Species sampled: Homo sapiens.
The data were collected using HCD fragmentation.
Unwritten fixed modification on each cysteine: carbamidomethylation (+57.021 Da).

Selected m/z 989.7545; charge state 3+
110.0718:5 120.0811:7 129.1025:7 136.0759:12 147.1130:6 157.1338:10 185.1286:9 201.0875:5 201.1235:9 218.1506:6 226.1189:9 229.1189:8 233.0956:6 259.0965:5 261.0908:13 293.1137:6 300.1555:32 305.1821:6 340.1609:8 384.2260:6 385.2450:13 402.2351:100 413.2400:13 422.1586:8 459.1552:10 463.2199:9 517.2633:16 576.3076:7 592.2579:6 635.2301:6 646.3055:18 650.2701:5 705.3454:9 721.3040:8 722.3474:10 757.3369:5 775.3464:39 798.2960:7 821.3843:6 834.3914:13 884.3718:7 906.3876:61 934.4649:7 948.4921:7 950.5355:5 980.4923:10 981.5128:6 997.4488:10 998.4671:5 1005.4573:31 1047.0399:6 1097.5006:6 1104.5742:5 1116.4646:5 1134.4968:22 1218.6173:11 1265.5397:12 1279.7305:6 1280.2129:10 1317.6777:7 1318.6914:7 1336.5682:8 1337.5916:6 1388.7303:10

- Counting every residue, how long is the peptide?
  The peptide has 25 residues.

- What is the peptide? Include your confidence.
  AIDIYEEYFNDEEAMEVMEEDPSAK - very high

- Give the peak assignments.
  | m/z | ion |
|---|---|
| 120.08 | imm(F) |
| 129.10 | y1-H2O |
| 136.08 | imm(Y) |
| 147.11 | y1 |
| 157.13 | a2 |
| 185.13 | b2 |
| 201.09 | int(EA) |
| 201.12 | y2-NH3 |
| 218.15 | y2 |
| 229.12 | int(ID) |
| 233.10 | int(ME-CO) |
| 261.09 | int(ME) |
| 293.11 | int(YE) |
| 300.16 | b3 |
| 305.18 | y3 |
| 384.23 | y4-H2O |
| 385.25 | a4 |
| 402.24 | y4 |
| 413.24 | b4 |
| 422.16 | int(YEE) |
| 517.26 | y5 |
| 576.31 | b5 |
| 646.31 | y6 |
| 705.35 | b6 |
| 757.34 | y7-H2O |
| 775.35 | y7 |
| 834.39 | b7 |
| 906.39 | y8 |
| 997.45 | b8 |
| 1005.46 | y9 |
| 1134.50 | y10 |
| 1265.54 | y11 |
| 1336.57 | y12 |

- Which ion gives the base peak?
  You are looking at y4 at m/z 402.2351, which corresponds to the last 4 residues (PSAK), charge 1+.